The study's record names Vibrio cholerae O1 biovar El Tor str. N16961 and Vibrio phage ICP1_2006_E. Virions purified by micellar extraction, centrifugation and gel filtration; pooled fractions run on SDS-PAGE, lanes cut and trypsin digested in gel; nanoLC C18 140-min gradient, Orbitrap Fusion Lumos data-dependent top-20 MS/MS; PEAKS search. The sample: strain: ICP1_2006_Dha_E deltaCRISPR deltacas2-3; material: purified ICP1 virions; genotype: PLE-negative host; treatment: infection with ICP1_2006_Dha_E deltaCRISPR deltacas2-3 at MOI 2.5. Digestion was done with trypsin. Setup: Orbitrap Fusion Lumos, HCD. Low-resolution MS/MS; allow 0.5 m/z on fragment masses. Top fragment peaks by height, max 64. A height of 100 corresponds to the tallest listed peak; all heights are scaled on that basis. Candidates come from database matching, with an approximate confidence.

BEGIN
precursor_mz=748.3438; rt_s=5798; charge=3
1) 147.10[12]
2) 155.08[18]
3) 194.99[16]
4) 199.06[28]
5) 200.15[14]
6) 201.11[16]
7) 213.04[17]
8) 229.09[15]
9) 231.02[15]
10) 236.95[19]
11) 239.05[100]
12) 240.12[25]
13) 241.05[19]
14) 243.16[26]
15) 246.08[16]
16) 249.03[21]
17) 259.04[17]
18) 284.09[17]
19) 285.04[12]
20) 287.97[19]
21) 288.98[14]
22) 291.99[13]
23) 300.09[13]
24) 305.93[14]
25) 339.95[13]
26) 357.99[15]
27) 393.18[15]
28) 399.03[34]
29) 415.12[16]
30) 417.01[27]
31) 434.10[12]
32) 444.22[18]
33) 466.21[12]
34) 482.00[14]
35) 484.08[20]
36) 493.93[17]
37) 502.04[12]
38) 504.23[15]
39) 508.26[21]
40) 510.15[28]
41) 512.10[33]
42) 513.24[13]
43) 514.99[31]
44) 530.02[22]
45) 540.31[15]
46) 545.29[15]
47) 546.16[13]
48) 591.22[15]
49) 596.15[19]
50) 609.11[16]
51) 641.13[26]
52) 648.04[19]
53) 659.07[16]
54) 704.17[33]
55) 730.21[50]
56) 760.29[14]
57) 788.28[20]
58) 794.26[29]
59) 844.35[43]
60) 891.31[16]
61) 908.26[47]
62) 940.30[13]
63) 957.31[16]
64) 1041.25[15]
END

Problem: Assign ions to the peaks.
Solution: y1 +K 147.10; y2 +V 246.08; y3 +M(+15.99) 393.18; y4 +D 508.26; y5 +T 609.11; y7 +GQ 794.26; y8 +N 908.26; b4 417.01; b5 +I 530.02; b6 +E 659.07; b7 +E 788.28; y2-NH3 229.09; y5-H2O 591.22; y8-NH3 891.31; b3-H2O 284.09; b4-H2O 399.03; b5-H2O 512.10; b6-H2O 641.13; b9-H2O 940.30; b5-H2O isotope 513.24

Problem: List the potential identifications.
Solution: EGDDIEEVATYINGQTDM(+15.99)VK
Posterior probability: 0.99